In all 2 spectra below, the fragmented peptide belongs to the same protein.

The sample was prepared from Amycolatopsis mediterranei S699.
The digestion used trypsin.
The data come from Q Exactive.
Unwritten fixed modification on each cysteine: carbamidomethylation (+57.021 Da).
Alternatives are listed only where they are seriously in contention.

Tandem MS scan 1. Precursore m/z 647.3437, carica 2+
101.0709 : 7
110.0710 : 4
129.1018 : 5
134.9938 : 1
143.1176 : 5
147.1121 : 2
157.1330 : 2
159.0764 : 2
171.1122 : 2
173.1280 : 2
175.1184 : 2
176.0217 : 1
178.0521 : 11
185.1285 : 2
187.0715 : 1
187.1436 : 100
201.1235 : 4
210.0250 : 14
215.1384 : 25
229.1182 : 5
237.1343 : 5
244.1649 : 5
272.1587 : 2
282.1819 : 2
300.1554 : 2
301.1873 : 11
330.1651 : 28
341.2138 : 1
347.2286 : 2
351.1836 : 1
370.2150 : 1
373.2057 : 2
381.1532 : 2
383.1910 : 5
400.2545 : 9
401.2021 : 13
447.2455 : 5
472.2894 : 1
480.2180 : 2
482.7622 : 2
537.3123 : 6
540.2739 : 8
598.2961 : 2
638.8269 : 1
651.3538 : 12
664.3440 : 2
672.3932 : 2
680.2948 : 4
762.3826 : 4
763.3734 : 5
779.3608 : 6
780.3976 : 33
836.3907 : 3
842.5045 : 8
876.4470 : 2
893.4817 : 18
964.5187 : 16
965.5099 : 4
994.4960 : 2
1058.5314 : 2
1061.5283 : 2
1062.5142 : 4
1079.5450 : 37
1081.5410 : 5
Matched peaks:
| m/z | ion |
|---|---|
| 147.11 | y1 +K |
| 244.16 | y2 +P |
| 301.19 | y3 +G |
| 400.25 | y4 +V |
| 537.31 | y5 +H |
| 651.35 | y6 +N |
| 780.40 | y7 +E |
| 893.48 | y8 +I |
| 447.25 | y8++ |
| 964.52 | y9 +A |
| 482.76 | y9++ |
| 1079.55 | y10 +D |
| 540.27 | y10++ |
| 215.14 | b2 +TL |
| 330.17 | b3 +D |
| 401.20 | b4 +A |
| 129.10 | y1-H2O |
| 762.38 | y7-H2O |
| 763.37 | y7-NH3 |
| 876.45 | y8-NH3 |
| 1061.53 | y10-H2O |
| 1062.51 | y10-NH3 |
| 383.19 | b4-H2O |
| 187.14 | a2 |
| 373.21 | a4 |
| 638.83 | parent-NH3++ |
| 157.13 | int AI-CO |
| 159.08 | int DA-CO |
| 185.13 | int AI |
| 187.07 | int DA |
| 201.12 | int LD-CO |
| 229.12 | int LD |
| 237.13 | int HV |
| 300.16 | int LDA |
| 381.15 | int ENH |
| 480.22 | int ENHV |
| 110.07 | immonium H |
Best candidate: TLDAIENHVGPK [confident]

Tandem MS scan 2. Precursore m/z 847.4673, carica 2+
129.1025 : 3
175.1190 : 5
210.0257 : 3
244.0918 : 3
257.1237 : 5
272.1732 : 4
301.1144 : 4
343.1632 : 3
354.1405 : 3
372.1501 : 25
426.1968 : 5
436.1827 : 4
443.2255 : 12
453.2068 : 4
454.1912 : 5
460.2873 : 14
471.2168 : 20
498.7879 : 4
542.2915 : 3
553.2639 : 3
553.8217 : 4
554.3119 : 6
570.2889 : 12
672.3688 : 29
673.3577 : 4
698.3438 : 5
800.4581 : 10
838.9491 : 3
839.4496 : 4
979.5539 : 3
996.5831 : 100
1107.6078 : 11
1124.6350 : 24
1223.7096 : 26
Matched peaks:
| m/z | ion |
|---|---|
| 175.12 | y1 +R |
| 460.29 | y4 +TIA |
| 672.37 | y6 +PD |
| 800.46 | y7 +K |
| 996.58 | y9 +PV |
| 498.79 | y9++ |
| 1124.64 | y10 +Q |
| 1223.71 | y11 +V |
| 257.12 | b3 +AGQ |
| 372.15 | b4 +D |
| 471.22 | b5 +V |
| 570.29 | b6 +V |
| 698.34 | b7 +Q |
| 979.55 | y9-NH3 |
| 1107.61 | y10-NH3 |
| 553.82 | y10-H2O++ |
| 554.31 | y10-NH3++ |
| 354.14 | b4-H2O |
| 453.21 | b5-H2O |
| 454.19 | b5-NH3 |
| 553.26 | b6-NH3 |
| 443.23 | a5 |
| 542.29 | a6 |
| 838.95 | parent-NH3++ |
| 244.09 | int QD |
| 301.11 | int GQD |
| 343.16 | int QDV |
| 839.45 | parent-NH3++ 13C |
Best candidate: AGQDVVQPVKPDTIAR [confident]

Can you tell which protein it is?
Threonine synthase (RAM_34305, A0A9R0P324).

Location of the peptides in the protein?
AGQDVVQPVKPDTIAR (295-310), TLDAIENHVGPK (394-405).

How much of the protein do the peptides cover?
7% (28 of 421 residues).